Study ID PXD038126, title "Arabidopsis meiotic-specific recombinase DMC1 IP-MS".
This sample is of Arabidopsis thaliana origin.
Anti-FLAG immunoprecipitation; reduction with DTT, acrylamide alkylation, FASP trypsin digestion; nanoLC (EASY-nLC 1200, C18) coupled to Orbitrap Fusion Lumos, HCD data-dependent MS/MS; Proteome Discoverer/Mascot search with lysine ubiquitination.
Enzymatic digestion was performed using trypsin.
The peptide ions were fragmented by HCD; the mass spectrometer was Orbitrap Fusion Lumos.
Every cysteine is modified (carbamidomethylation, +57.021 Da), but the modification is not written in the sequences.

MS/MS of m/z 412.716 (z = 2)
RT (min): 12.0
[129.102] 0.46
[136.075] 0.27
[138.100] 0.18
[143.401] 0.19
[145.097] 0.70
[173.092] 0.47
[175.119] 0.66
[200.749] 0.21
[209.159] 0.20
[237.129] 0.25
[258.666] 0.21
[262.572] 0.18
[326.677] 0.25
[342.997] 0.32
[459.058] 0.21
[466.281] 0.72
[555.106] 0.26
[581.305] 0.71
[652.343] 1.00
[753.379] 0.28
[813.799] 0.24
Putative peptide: ATADYKR
Confidence: secure, 99%
Competing matches: n/a
Modified residues: none
Intensity explained: 64%
Bonds covered: 5 of 6
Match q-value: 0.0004
Neutral mass: 823.417 Da
Order taken from the database: Y5-K6
Assigned peaks: y1 (175.119); y3 (466.281); y4 (581.305); y5 (652.343); y5 2+ (326.677); y6 (753.379); b2 (173.092); a2 (145.097); imm. Y (136.075)